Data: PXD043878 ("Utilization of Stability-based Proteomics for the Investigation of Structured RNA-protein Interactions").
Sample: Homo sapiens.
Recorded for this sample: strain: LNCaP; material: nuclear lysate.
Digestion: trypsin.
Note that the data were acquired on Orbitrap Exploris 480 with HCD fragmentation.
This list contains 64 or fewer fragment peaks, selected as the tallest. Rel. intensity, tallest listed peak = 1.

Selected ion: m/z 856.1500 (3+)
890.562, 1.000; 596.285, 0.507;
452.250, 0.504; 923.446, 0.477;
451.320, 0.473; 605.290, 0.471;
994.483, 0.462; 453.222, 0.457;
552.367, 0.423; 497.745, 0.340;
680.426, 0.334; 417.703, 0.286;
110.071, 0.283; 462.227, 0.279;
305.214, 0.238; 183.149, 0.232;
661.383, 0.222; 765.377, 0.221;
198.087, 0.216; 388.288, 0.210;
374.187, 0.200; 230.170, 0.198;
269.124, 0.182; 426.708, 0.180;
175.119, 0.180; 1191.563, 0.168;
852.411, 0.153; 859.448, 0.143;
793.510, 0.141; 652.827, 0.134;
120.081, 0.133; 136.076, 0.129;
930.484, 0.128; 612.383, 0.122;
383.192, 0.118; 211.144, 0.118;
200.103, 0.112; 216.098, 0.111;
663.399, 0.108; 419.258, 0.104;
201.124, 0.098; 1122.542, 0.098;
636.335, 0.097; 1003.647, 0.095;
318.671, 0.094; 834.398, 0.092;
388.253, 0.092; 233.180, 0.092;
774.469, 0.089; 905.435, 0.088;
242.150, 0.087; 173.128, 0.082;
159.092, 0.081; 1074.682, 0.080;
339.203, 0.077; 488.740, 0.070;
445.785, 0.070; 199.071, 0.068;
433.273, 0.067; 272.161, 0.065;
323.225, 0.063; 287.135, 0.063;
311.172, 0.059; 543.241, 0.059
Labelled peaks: [(451.32, "y1"), (552.37, "y2"), (680.43, "y3"), (793.51, "y4"), (890.56, "y5"), (445.79, "y5^2"), (1003.65, "y6"), (1074.68, "y7"), (452.25, "b1"), (636.34, "b3"), (765.38, "b4"), (852.41, "b5"), (923.45, "b6"), (994.48, "b7"), (1122.54, "b8"), (663.40, "y3-NH3"), (388.25, "y4-H2O^2"), (834.40, "b5-H2O"), (859.45, "b6-CH4SO"), (905.44, "b6-H2O"), (930.48, "b7-CH4SO"), (1191.56, "b9-H2O"), (173.13, "int(SL-CO)"), (183.15, "int(LP-CO)"), (198.09, "int(QS-H2O)"), (200.10, "int(AQ)"), (201.12, "int(SL)"), (211.14, "int(LP)"), (216.10, "int(QS)"), (242.15, "int(LQ)"), (269.12, "int(AQS-H2O)"), (272.16, "int(SLA)"), (287.14, "int(AQS)"), (339.20, "int(PLQ)"), (543.24, "int(PSESAA)"), (305.21, "tag ion")]
Candidate sequences:
* [+304.2071]-M[+15.9949]PSESAAQSLAVALPLQTK[+304.2071]	99%
Modifications: a TMTpro tag on the N-terminus, oxidation on M1 and a TMTpro tag on K19 | Calculated mass: 2565.4333 Da | Precursor error: -2.0 ppm | Intensity explained: 58% | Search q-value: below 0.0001 | From protein: Pleiotropic regulator 1 (PLRG1, O43660) | Species: Homo sapiens | Order not shown by the fragments: P2-S3, S9-V12